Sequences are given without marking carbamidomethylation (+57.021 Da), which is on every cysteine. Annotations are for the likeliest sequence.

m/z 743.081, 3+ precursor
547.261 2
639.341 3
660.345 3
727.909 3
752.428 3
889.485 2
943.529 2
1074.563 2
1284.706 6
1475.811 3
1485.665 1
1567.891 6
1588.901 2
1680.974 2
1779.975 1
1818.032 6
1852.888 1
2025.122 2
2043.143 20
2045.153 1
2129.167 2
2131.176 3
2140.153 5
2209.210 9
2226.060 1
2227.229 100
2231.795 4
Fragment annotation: y5 (639.34), y6 +I (752.43), y7 +H (889.49), y9 +GQ (1074.56), y11 +PI (1284.71), y13++ +GL (727.91), y14 +L (1567.89), y15 +I (1680.97), y16 +H (1818.03), y18 +PQ (2043.14), b5 (547.26), b6 +I (660.35), b9 +LGL (943.53), b14 (1475.81), b15 +I (1588.90), y18-H2O (2025.12), parent (2227.23)
What it could be: {"PSPQHILGLPIGQHIYLSTR": "99%"}
Calculated monoisotopic mass: 2226.2273 Da
Taxon: Mus musculus
Residues whose order the peaks leave open: P1-S2, P3-Q4, G8-L9, P10-I11, G12-Q13, Y16-R20

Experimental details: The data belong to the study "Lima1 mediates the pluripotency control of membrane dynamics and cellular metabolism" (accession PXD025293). Taxonomy: Mus musculus. Conditions of this sample: treatment: proximity-dependent biotinylation of Lima1 interactors; extract: anti-biotin antibody enrichment of biotinylated peptides. Proteolysis was carried out with trypsin. Spectra were acquired on timsTOF Pro. Note that fragments of known charge are reported as if singly charged.